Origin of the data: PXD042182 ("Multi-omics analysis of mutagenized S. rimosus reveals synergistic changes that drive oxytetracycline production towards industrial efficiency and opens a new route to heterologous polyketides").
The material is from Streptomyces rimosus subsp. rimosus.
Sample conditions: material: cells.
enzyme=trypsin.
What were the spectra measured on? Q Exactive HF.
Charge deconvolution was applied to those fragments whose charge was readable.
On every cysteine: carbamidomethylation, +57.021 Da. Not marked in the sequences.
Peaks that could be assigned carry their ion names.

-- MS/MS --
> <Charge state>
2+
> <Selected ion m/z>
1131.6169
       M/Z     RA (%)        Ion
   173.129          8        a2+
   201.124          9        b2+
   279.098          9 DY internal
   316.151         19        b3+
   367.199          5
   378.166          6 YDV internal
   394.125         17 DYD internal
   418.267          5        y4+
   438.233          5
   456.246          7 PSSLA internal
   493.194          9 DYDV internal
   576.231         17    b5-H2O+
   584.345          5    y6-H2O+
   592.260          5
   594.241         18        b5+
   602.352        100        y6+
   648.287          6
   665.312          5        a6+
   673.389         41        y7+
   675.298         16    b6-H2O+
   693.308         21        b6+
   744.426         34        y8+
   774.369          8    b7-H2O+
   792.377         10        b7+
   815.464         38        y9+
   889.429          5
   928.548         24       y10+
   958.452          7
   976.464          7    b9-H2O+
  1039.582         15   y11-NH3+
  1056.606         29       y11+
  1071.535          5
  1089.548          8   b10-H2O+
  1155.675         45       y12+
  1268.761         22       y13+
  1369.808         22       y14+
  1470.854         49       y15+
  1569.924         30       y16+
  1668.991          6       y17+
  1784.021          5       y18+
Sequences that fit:
#1 SLDYDVVTTLVQLAAAPSSLAK | 0.99
Modifications: none | Bonds covered: 16 of 21 | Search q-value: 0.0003